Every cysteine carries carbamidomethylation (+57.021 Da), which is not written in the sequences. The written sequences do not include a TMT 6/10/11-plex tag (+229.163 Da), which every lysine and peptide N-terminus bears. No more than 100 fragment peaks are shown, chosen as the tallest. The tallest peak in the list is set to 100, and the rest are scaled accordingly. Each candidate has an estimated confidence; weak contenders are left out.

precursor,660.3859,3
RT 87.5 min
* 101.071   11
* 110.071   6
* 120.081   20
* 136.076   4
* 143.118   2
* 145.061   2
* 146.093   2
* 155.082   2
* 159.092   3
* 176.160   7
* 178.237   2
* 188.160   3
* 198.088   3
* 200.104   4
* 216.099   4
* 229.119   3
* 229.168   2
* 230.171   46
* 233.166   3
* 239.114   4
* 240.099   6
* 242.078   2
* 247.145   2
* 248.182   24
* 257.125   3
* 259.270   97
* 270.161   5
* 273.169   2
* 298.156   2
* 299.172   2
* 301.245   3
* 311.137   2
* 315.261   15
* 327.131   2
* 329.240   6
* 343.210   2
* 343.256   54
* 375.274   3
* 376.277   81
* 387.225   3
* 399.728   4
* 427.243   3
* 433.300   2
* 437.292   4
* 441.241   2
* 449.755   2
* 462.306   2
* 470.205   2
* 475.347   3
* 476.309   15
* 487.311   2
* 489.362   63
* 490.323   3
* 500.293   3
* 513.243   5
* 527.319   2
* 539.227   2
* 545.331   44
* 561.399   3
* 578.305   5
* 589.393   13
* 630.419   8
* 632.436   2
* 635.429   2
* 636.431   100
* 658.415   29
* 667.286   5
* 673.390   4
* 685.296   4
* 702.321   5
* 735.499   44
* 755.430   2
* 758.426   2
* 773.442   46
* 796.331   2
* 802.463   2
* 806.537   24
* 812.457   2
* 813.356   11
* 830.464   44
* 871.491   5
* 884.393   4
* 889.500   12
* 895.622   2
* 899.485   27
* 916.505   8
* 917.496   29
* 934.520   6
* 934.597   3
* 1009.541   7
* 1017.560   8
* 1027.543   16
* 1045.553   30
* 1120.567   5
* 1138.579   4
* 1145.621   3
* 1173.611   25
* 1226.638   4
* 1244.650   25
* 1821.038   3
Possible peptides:
1. LW(ox)IDGSQQAVFLK (confidence 0.90)
PTMs: oxidation on W2 | Error: +3.3 ppm | Cleavages seen: 12 of 12 | Measured neutral mass: 1978.136 Da | Residues whose order the peaks leave open: none
Peaks accounted for: imm. Q at 101.071, imm. F at 120.081, int. GS at 145.061, imm. W at 159.092, int. SQ-H2O at 198.088, int. QA at 200.104, int. SQ at 216.099, int. ID at 229.119, intact tag at 230.171, int. VF at 247.145, int. QQ at 257.125, int. QAV at 299.172, a1 at 315.261, b1 at 343.256, y1 at 376.277, y2 at 489.362, b2-H2O at 527.319, b2 at 545.331, a3 at 630.419, y3 at 636.431, b3 at 658.415, y4 at 735.499, b4-H2O at 755.430, b4 at 773.442, y5 at 806.537, b5-H2O at 812.457, b5 at 830.464, a6 at 889.500, b6-H2O at 899.485, b6 at 917.496, y6 at 934.597, a7 at 1017.560, b7-H2O at 1027.543, b7 at 1045.553, a8 at 1145.621, b8 at 1173.611, b9-H2O at 1226.638, b9 at 1244.650

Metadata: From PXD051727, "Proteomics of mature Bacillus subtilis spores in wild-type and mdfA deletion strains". The sample originates from Bacillus subtilis PY79. The sample: strain: PY79; material: mature spores; extract: high pH reversed-phase peptide fraction; fraction: 7. Proteolysis: trypsin. Spectra from Orbitrap Fusion.